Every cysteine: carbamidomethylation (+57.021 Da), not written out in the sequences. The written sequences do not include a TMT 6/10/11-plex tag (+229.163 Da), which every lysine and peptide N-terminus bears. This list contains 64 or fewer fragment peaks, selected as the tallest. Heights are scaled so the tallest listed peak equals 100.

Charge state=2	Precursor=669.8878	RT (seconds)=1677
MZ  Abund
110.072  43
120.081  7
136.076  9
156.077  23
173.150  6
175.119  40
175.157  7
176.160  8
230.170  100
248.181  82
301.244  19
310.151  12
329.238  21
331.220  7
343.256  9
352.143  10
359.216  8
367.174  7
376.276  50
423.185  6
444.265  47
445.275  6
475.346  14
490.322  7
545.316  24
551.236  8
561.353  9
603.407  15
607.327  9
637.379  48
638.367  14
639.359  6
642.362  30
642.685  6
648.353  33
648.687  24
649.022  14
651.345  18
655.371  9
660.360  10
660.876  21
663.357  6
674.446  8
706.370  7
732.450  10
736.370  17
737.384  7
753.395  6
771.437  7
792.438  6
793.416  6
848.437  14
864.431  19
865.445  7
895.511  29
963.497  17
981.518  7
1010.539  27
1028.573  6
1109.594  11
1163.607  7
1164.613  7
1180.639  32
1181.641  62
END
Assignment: VDYEQVK (confidence 0.99)
Precursor error: +1.0 ppm
Matched intensity: 36%
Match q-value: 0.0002
From protein: non-specific serine/threonine protein kinase (Mapkapk2, Q80ZF4)
Protein's organism: Rattus norvegicus
Measured neutral mass: 1337.761 Da
Order taken from the database: none
Ion assignments:
230.170,cleaved tag
376.276,y1
444.265,b2
895.511,y5
1010.539,y6
660.876,parent-H2O 2+
329.238,b1
864.431,b5
301.244,a1
736.370,b4
963.497,b6
603.407,y3
475.346,y2
732.450,y4
136.076,immonium Y
607.327,b3

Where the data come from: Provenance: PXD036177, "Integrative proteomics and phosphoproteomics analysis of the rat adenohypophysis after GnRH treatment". Biological source: Rattus norvegicus. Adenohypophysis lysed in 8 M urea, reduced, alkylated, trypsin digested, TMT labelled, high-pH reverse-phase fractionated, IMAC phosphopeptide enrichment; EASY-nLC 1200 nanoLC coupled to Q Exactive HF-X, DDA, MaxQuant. Sample details: material: adenohypophysis; multiplexed conditions: negative control and GnRH (gonadorelin) treated. The enzyme used for digestion was trypsin. Fragmentation: HCD.